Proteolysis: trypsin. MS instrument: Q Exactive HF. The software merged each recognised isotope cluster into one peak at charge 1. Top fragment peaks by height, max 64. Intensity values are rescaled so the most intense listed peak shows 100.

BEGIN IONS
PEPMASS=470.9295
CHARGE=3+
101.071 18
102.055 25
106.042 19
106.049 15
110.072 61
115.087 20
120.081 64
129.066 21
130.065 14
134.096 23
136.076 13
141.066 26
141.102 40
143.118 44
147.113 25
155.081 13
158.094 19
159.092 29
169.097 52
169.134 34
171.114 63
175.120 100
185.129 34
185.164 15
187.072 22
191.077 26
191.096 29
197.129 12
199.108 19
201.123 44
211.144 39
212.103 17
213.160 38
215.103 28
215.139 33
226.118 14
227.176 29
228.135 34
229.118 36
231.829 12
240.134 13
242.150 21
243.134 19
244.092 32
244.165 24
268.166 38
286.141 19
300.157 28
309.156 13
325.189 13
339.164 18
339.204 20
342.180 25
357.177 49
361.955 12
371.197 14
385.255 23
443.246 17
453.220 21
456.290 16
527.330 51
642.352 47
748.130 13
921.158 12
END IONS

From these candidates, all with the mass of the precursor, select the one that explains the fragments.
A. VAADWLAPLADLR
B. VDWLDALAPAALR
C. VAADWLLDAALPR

Candidate C: VAADWLLDAALPR.

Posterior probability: 99%
Fragment ions: y_1 (175.12), y_3 (385.26), y_4 (456.29), y_5 (527.33), y_6 (642.35), b_2 (171.11), b_3 (242.15), b_4 (357.18), y_1-NH3 (158.09), b_4-H2O (339.16), a_2 (143.12), LDA internal (300.16), Imm-W (159.09)